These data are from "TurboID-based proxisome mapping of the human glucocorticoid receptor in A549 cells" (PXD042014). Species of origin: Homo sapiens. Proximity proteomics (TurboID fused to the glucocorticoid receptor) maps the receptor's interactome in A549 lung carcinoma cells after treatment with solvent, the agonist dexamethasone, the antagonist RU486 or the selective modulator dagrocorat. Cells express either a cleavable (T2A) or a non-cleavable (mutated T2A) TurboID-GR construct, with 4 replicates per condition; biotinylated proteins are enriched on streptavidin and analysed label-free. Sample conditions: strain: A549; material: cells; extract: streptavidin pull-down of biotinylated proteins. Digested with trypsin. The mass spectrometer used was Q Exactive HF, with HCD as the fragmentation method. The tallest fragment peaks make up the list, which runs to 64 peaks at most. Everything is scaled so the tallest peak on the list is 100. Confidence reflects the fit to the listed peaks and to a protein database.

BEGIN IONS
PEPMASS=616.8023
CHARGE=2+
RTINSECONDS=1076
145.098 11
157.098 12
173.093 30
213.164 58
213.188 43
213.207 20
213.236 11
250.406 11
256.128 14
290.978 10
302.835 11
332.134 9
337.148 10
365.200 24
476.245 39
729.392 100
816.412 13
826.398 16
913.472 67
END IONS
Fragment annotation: 476.245 [y4], 729.392 [y7 +PGV], 365.200 [y7++], 816.412 [y8 +S], 913.472 [y9 +P], 173.093 [b2 +TA], 256.128 [b3-CH4SO], 145.098 [a2], 157.098 [int GV]
Putative peptide: TAM[Oxidation]PSPGVSQNK
P(correct): 90%
Alternative assignments: nothing close
Modifications: oxidation on M3 | Molecular formula: C50H85N15O19S | Mass error: +2.7 ppm | Intensity explained: 61% | Cleavages seen: 5 of 11 | Protein match: B-cell CLL/lymphoma 9-like protein (BCL9L, Q86UU0) | Location: 1013-1024 | Species: Homo sapiens | Measured neutral mass: 1231.590 Da